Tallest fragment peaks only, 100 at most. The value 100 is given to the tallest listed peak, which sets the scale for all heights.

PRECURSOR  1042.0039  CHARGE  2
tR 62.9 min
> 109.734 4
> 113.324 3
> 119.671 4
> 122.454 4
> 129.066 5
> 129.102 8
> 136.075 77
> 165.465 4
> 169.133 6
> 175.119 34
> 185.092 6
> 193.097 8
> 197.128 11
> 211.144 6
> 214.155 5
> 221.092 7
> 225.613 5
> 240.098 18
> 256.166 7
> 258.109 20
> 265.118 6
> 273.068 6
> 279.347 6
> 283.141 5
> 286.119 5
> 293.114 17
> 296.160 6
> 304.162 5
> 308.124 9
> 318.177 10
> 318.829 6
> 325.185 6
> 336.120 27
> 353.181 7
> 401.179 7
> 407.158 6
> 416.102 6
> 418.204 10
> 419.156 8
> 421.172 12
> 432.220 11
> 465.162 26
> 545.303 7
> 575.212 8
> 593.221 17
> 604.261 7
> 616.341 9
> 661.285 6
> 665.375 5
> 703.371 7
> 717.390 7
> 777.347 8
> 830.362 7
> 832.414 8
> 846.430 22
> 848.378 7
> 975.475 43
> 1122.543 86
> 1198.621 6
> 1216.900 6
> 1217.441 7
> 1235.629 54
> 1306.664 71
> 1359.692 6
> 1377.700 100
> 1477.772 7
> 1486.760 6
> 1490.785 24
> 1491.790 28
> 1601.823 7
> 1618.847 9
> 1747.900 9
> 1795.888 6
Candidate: DGYEQIAALFEETAINE(+14.02)R (prob. 0.80)
Observed mass: 2081.993 Da
Fragment matches: 1377.700 y12, 1122.543 y9, 136.075 imm(Y), 1306.664 y11, 1235.629 y10, 975.475 y8, 175.119 y1, 1491.790 y13 M+1, 336.120 b3, 465.162 b4, 1490.785 y13, 846.430 y7, 258.109 internal-EQ, 240.098 internal-EQ-H2O, 293.114 internal-YE, 593.221 b5, 421.172 internal-YEQ, 432.220 y3, 318.177 y2, 1618.847 y14, 616.341 y5, 1747.900 y15, 308.124 a3, 777.347 b7, 575.212 b5-H2O, 193.097 internal-GY-CO, 256.166 internal-IAA, 848.378 b8, 1601.823 y14-NH3, 545.303 y4, 717.390 y6, 221.092 internal-GY, 830.362 b8-H2O, 1359.692 y12-H2O, 265.118 internal-YE-CO

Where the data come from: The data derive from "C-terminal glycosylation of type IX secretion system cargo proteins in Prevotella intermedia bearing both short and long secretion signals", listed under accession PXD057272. Sample organism: Prevotella intermedia ATCC 25611 = DSM 20706. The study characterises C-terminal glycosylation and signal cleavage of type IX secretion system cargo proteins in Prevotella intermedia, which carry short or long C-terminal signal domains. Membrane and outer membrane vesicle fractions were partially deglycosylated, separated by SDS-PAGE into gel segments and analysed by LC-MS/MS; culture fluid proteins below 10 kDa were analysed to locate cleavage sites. Sample details: strain: ATCC 25611; medium: brain-heart infusion and tryptic soy broth with hemin, vitamin K and cysteine; time: 24 h growth. The sample was digested using trypsin. Mass spectrometer: Orbitrap Fusion Lumos.